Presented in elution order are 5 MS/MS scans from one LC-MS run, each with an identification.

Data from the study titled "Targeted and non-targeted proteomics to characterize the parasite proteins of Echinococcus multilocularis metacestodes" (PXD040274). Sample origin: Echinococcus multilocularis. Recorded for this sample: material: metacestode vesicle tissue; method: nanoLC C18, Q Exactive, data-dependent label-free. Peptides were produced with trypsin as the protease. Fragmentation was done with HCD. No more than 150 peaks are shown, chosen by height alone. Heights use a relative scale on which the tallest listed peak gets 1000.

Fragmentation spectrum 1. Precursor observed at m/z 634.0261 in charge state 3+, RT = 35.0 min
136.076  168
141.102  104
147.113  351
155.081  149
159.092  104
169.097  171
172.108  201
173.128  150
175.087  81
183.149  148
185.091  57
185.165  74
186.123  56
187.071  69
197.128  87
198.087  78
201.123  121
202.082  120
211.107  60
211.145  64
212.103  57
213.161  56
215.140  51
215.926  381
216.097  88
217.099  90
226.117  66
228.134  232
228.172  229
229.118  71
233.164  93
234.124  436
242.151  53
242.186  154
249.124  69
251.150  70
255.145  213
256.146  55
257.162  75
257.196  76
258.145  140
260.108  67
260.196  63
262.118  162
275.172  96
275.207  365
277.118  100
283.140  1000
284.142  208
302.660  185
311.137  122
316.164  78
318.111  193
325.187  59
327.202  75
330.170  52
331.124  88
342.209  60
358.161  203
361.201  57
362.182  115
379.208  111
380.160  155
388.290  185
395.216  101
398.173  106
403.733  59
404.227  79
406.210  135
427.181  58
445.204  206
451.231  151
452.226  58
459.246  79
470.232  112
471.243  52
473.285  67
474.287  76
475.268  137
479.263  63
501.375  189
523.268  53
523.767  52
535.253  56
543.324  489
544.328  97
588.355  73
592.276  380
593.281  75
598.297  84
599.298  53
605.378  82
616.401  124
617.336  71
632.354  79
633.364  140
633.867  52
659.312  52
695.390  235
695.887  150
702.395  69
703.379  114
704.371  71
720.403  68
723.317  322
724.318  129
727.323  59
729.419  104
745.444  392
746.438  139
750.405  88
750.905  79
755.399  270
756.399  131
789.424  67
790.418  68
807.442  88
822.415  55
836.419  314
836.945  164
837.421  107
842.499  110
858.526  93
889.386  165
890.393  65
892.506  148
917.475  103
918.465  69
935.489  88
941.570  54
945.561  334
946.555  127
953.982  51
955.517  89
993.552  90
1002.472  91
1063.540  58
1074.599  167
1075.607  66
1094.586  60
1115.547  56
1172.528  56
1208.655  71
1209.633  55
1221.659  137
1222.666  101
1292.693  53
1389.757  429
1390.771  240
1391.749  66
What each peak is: y1 +K at 147.113, y2 +K at 275.207, y3 +I at 388.290, y4 +I at 501.375, y5 +D at 616.401, y6 +E at 745.444, y7 +L at 858.526, y8 +S at 945.561, y8 2+ at 473.285, y9 +E at 1074.599, y10 +F at 1221.659, y11 +A at 1292.693, y12 +P at 1389.757, y12 2+ at 695.390, b2 +VK at 228.172, y2-H2O at 257.196, y13-H2O 2+ at 750.405, b2-NH3 at 211.145, b8-H2O at 807.442, b8-H2O 2+ at 404.227, int(PGQ) at 283.140, int(PAF) at 316.164, int(LED) at 358.161, int(PAFE) at 445.204, int(PGQPA) at 451.231, int(LEDI) at 471.243, int(PGQPAF) at 598.297, int(PGQ) M+1 at 284.142, int(PGQPAF) M+1 at 599.298, y12 2+ M+1 at 695.887, y13-H2O 2+ M+1 at 750.905, y9 M+1 at 1075.607, y10 M+1 at 1222.666, y12 M+1 at 1390.771
Possible sequences:
- VKPGQPAFESLEDIIKK as its M+1 isotope	0.98
Calculated mass: 1898.0513 Da
Explained intensity: 33%
Cleavages seen: 13 of 16
Neutral mass: 1899.056 Da (M+1 peak)

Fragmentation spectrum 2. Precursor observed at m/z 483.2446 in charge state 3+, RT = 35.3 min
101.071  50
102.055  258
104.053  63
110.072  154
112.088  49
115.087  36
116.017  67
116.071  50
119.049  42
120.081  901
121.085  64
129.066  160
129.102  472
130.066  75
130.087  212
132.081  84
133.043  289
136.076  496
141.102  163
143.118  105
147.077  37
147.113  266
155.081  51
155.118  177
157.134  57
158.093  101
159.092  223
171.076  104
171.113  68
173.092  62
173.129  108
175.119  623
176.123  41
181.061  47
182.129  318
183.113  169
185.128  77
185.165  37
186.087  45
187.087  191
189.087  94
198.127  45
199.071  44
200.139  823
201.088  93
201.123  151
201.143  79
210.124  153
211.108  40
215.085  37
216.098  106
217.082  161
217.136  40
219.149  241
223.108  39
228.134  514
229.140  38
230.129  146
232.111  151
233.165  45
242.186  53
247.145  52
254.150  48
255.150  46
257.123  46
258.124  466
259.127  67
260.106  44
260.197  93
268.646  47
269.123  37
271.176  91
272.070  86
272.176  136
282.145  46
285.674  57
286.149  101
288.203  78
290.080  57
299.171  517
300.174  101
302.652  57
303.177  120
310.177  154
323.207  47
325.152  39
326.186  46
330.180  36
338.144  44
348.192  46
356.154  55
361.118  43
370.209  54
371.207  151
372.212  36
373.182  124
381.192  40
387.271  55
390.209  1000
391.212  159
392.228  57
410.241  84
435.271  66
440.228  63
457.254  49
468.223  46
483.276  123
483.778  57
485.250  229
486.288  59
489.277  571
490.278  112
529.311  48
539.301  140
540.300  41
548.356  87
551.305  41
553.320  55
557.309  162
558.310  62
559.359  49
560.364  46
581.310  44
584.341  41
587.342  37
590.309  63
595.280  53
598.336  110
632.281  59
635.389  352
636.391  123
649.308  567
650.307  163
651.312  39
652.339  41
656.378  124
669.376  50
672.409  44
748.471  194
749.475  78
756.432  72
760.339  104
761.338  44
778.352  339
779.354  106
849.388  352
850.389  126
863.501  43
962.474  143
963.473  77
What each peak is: y1 +R at 175.119, y2 +Q at 303.177, y3 +S at 390.209, y4 +V at 489.277, y5 +C[+57.0215] at 649.308, y6 +E at 778.352, y7 +A at 849.388, y8 +I at 962.474, b2 +NI at 228.134, b3 +A at 299.171, b4 +W at 485.250, b5 +I at 598.336, b6 +A at 669.376, y1-NH3 at 158.093, y2-NH3 at 286.149, y3-NH3 at 373.182, y5-NH3 at 632.281, y6-H2O at 760.339, b2-H2O at 210.124, b2-NH3 at 211.108, b3-NH3 at 282.145, b4-NH3 at 468.223, b5-NH3 at 581.310, b6-NH3 at 652.339, a2 at 200.139, a3 at 271.176, a4 at 457.254, int(IA-CO) at 157.134, int(AE-CO) at 173.092, int(IA) at 185.128, int(AE) at 201.088, int(SQ) at 216.098, int(AW-CO) at 230.129, int(C[+57.0215]V-CO) at 232.111, int(AW) at 258.124, int(C[+57.0215]V) at 260.106, int(EC[+57.0215]-H2O) at 272.070, int(EC[+57.0215]) at 290.080, int(AEC[+57.0215]) at 361.118, int(IAW) at 371.207, Imm-Q at 101.071, Imm-E at 102.055, Imm-R-NH3 at 112.088, Imm-C(cam) at 133.043, Imm-W at 159.092, y1 M+1 at 176.123, a2 M+1 at 201.143, b2 M+1 at 229.140, int(AW) M+1 at 259.127, b3 M+1 at 300.174, int(IAW) M+1 at 372.212, y3 M+1 at 391.212, y4 M+1 at 490.278, y5 M+1 at 650.307, y5 M+2 at 651.312, y6-H2O M+1 at 761.338, y6 M+1 at 779.354, y7 M+1 at 850.389, y8 M+1 at 963.473
Possible sequences:
- NIAWIAEC[+57.0215]VSQR as its M+1 isotope	0.99
Calculated mass: 1445.7085 Da
Explained intensity: 53%
Cleavages seen: 10 of 11
Neutral mass: 1446.712 Da (M+1 peak)

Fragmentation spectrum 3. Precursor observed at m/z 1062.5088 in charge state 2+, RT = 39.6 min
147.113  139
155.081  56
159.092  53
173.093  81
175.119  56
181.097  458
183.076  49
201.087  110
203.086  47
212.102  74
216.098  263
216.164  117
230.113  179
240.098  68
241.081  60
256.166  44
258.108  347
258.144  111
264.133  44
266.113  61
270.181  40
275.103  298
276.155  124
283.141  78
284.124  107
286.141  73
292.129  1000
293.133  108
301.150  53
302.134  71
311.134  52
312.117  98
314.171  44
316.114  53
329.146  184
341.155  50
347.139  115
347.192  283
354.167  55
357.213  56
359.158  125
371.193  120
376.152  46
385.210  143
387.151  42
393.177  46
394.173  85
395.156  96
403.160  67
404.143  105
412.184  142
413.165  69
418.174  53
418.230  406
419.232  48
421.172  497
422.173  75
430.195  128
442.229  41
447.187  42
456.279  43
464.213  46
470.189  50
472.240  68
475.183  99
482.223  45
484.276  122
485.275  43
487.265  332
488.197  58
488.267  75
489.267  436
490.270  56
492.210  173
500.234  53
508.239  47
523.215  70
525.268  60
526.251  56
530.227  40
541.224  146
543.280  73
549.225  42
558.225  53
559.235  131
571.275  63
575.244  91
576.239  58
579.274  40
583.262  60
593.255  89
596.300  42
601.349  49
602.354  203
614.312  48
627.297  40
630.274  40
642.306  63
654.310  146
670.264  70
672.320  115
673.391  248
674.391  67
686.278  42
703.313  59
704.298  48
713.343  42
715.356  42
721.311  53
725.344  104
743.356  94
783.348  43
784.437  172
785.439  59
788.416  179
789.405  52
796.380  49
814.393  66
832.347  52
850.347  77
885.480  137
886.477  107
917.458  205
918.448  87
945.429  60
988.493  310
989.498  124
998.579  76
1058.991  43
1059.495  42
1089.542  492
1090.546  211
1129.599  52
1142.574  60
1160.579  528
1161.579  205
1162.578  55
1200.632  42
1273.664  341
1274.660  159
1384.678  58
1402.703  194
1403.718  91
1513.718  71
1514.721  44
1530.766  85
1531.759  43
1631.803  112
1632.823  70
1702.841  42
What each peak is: y1 +K at 147.113, y2 +E at 276.155, y3 +A at 347.192, y4 +A at 418.230, y5 +A at 489.267, y6 +L at 602.354, y7 +A at 673.391, y8 +D at 788.416, y9 +E at 917.458, y10 +A at 988.493, y11 +T at 1089.542, y12 +A at 1160.579, y13 +L at 1273.664, y14 +E at 1402.703, y15 +Q at 1530.766, y16 +T at 1631.803, y17 +A at 1702.841, b2 +YQ at 292.129, b3 +E at 421.172, b4 +A at 492.210, b5 +T at 593.255, b6 +Q at 721.311, y2-H2O at 258.144, y5-NH3 at 472.240, y12-H2O at 1142.574, b2-NH3 at 275.103, b3-H2O at 403.160, b3-NH3 at 404.143, b4-NH3 at 475.183, b5-H2O at 575.244, b7-H2O at 832.347, b8-H2O at 945.429, a2 at 264.133, a3 at 393.177, a4 at 464.213, int(AT-H2O) at 155.081, int(AT) at 173.093, int(EA-H2O) at 183.076, int(EA) at 201.087, int(TQ-H2O) at 212.102, int(TQ) at 230.113, int(QE-H2O) at 240.098, int(ALA) at 256.166, int(QE) at 258.108, int(ATQ-H2O) at 283.141, int(EAT-H2O) at 284.124, int(ATQ) at 301.150, int(EAT) at 302.134, int(QEA-H2O) at 311.134, int(ELA) at 314.171, int(AED) at 316.114, int(QEA) at 329.146, int(LATA) at 357.213, int(TQE) at 359.158, int(QEL) at 371.193, int(AEDA) at 387.151, int(QEAT) at 430.195, int(QELA) at 442.229, b2 M+1 at 293.133, y4 M+1 at 419.232, b3 M+1 at 422.173, y5 M+1 at 490.270, y7 M+1 at 674.391, y10 M+1 at 989.498, y11 M+1 at 1090.546, y12 M+1 at 1161.579, y12 M+2 at 1162.578, y13 M+1 at 1274.660, y14 M+1 at 1403.718, y15 M+1 at 1531.759
Possible sequences:
- YQEATQELATAEDALAAAEK as its M+1 isotope	0.99
Calculated mass: 2122.0066 Da
Explained intensity: 63%
Cleavages seen: 18 of 19
Neutral mass: 2123.003 Da (M+1 peak)

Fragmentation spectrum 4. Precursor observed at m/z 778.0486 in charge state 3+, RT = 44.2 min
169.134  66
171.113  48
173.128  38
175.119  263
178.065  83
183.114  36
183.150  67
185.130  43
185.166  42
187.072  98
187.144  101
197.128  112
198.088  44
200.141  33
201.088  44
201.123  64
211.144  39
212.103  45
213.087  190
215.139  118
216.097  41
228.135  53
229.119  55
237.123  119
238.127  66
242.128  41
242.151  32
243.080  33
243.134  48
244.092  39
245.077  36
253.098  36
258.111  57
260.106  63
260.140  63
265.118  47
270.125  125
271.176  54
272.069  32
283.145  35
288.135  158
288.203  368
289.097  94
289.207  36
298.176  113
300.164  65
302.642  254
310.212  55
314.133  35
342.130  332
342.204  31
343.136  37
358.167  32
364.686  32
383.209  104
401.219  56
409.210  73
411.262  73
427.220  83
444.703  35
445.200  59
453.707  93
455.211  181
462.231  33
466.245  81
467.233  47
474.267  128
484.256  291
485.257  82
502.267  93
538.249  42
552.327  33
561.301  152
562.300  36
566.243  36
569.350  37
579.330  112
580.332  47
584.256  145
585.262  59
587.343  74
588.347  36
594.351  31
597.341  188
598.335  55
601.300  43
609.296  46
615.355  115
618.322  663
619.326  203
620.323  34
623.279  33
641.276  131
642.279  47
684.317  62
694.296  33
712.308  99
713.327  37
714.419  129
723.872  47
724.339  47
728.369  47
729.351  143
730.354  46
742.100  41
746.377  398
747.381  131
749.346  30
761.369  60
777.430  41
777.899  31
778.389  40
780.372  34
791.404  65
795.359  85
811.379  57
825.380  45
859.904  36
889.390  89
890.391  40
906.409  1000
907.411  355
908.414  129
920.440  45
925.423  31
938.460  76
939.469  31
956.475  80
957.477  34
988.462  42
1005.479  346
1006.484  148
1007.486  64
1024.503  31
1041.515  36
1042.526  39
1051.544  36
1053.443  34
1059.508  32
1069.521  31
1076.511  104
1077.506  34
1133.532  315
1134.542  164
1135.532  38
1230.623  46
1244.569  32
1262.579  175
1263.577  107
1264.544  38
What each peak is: y1 +R at 175.119, y2 +I at 288.203, y4 +GE at 474.267, y5 +S at 561.301, y6 +G at 618.322, y7 +Q at 746.377, y8 +C[+57.0215] at 906.409, y8 2+ at 453.707, y9 +V at 1005.479, y10 +A at 1076.511, y11 +G at 1133.532, y12 +E at 1262.579, b2 +WT at 288.135, b3 +L at 401.219, b4 +T at 502.267, b5 +I at 615.355, b8 +PDE at 956.475, y2-NH3 at 271.176, y6-NH3 at 601.300, y7-H2O at 728.369, y7-NH3 at 729.351, y7-H2O 2+ at 364.686, y8-NH3 at 889.390, y8-H2O 2+ at 444.703, y8-NH3 2+ at 445.200, y9-NH3 at 988.462, y12-H2O at 1244.569, y12-NH3 2+ at 623.279, b2-H2O at 270.125, b3-H2O at 383.209, b4-H2O at 484.256, b5-H2O at 597.341, b8-H2O at 938.460, b9-H2O at 1051.544, a2 at 260.140, int(AV) at 171.113, int(IP-CO) at 183.150, int(EG) at 187.072, int(TL-CO) at 187.144, int(TL-H2O) at 197.128, int(IP) at 211.144, int(PD) at 213.087, int(TL) at 215.139, int(GAV) at 228.135, int(EI) at 243.134, int(DE) at 245.077, int(EGA) at 258.111, int(VC[+57.0215]) at 260.106, int(C[+57.0215]Q) at 289.097, int(PDE) at 342.130, int(TIPD) at 427.220, int(IPDE) at 455.211, int(PDEIE) at 584.256, int(PDEIEG) at 641.276, y2 M+1 at 289.207, int(PDE) M+1 at 343.136, b4-H2O M+1 at 485.257, y5 M+1 at 562.300, int(PDEIE) M+1 at 585.262, y6 M+1 at 619.326, int(PDEIEG) M+1 at 642.279, y7-NH3 M+1 at 730.354, y7 M+1 at 747.381, y8-NH3 M+1 at 890.391, y8 M+1 at 907.411, y8 M+2 at 908.414, b8-H2O M+1 at 939.469, b8 M+1 at 957.477, y9 M+1 at 1006.484, y9 M+2 at 1007.486, y10 M+1 at 1077.506, y11 M+1 at 1134.542, y12 M+1 at 1263.577
Possible sequences:
- WTLTIPDEIEGAVC[+57.0215]QGSGEIR as its M+1 isotope	0.99
Calculated mass: 2330.1213 Da
Explained intensity: 71%
Cleavages seen: 16 of 20
Neutral mass: 2331.124 Da (M+1 peak)

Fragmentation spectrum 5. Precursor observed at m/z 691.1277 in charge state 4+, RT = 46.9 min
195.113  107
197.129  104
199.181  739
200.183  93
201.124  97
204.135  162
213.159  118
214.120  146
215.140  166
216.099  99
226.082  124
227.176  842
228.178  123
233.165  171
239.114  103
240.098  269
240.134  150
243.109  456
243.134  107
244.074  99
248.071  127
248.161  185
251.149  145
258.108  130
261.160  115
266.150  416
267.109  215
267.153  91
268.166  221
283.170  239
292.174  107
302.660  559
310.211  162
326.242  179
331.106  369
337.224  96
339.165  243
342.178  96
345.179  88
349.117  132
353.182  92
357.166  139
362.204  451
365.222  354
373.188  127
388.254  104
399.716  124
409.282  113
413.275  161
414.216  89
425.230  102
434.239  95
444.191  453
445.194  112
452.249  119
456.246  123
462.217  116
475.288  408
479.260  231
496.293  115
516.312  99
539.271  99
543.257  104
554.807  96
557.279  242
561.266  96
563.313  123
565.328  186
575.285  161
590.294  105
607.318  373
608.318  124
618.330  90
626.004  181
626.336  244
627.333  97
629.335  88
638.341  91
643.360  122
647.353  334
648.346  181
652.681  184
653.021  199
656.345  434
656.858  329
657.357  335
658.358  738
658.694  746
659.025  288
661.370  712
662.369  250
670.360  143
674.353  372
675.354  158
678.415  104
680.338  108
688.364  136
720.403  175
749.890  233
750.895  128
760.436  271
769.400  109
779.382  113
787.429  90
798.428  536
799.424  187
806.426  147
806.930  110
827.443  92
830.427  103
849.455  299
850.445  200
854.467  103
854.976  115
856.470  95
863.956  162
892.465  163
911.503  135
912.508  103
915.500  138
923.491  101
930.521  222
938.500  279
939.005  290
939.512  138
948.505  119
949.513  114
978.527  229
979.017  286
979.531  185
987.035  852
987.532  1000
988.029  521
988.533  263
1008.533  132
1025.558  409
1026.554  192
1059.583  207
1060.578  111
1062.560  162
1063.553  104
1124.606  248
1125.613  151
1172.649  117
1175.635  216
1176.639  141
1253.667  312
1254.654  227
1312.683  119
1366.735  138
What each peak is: y2 +TK at 248.161, y3 +N at 362.204, y4 +L at 475.288, y5 +W at 661.370, y6 +H at 798.428, y6 2+ at 399.716, y7 +L at 911.503, y8 +N at 1025.558, y9 +V at 1124.606, y10 +E at 1253.667, y11 +I at 1366.735, y11 3+ at 456.246, y14 2+ +VNQ at 854.467, y16 2+ +PA at 938.500, y16 3+ at 626.004, y17 2+ +P at 987.035, y17 3+ at 658.358, b2 +IL at 227.176, b3 +V at 326.242, b4 +S at 413.275, b6 +C[+57.0215]T at 674.353, b7 +I at 787.429, y3-NH3 at 345.179, y5-H2O at 643.360, y8-NH3 at 1008.533, y10-H2O 2+ at 618.330, y17-NH3 2+ at 978.527, b6-H2O at 656.345, a2 at 199.181, int(PPA) at 266.150, int(PAV) at 268.166, int(SC[+57.0215]T-H2O) at 331.106, int(VNQ) at 342.178, int(SC[+57.0215]T) at 349.117, int(WLN) at 414.216, int(PPAVN) at 479.260, int(PPAVNQ) at 607.318, a2 M+1 at 200.183, b2 M+1 at 228.178, int(PPA) M+1 at 267.153, int(PPAVNQ) M+1 at 608.318, y16 3+ M+1 at 626.336, y17 3+ M+1 at 658.694, y17 3+ M+2 at 659.025, y5 M+1 at 662.369, b6 M+1 at 675.354, y6 M+1 at 799.424, y14 2+ M+1 at 854.976, y7 M+1 at 912.508, y16 2+ M+1 at 939.005, y16 2+ M+2 at 939.512, y17 2+ M+1 at 987.532, y17 2+ M+2 at 988.029, y17 2+ M+3 at 988.533, y8 M+1 at 1026.554, y9 M+1 at 1125.613
Possible sequences:
- ILVSC[+57.0215]TIPPAVNQIEVNLHWLNTK as its M+2 isotope	0.99
Calculated mass: 2758.4840 Da
Explained intensity: 52%
Cleavages seen: 17 of 23
Neutral mass: 2760.482 Da (M+2 peak)